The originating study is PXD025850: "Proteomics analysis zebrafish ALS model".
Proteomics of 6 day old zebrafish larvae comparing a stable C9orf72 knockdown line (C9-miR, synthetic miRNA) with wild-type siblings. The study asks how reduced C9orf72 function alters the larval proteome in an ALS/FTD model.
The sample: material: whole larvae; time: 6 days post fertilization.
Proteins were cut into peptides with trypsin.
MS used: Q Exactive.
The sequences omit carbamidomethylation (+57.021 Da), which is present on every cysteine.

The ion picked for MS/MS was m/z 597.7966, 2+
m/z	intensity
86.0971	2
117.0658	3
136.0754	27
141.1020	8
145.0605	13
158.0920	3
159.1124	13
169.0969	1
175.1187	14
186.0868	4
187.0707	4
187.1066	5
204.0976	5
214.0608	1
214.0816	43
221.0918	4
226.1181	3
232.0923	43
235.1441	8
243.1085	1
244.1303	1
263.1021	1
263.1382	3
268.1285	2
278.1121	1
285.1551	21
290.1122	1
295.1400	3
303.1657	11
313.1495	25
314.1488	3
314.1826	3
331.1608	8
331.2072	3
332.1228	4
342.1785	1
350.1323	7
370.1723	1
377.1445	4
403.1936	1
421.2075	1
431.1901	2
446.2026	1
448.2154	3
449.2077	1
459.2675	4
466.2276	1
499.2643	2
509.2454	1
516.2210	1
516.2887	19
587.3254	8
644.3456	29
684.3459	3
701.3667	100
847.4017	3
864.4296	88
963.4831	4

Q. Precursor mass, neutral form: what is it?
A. Result 1193.579 Da; calc: (m/z − 1.00728) × 2.

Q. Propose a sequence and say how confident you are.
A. SGSVYGGAGGAGVR [very strong]

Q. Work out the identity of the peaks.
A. a2 at 117.0658, imm. Y at 136.0754, b2 at 145.0605, y1-NH3 at 158.0920, SV-CO internal at 159.1124, SV-H2O internal at 169.0969, y1 at 175.1187, GGA internal at 186.0868, SV internal at 187.1066, a3 at 204.0976, b3-H2O at 214.0816, YG internal at 221.0918, GSV-H2O internal at 226.1181, b3 at 232.0923, VY-CO internal at 235.1441, GGAG internal at 243.1085, GSV internal at 244.1303, VY internal at 263.1382, YGG internal at 278.1121, GAGV internal at 285.1551, a4 at 303.1657, b4-H2O at 313.1495, y3-NH3 at 314.1826, b4 at 331.1608, y3 at 331.2072, y5 at 459.2675, y6-NH3 at 499.2643, y6 at 516.2887, y7 at 587.3254, y8 at 644.3456, y9-NH3 at 684.3459, y9 at 701.3667, y10-NH3 at 847.4017, y10 at 864.4296

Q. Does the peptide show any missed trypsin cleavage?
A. Missed sites: 0.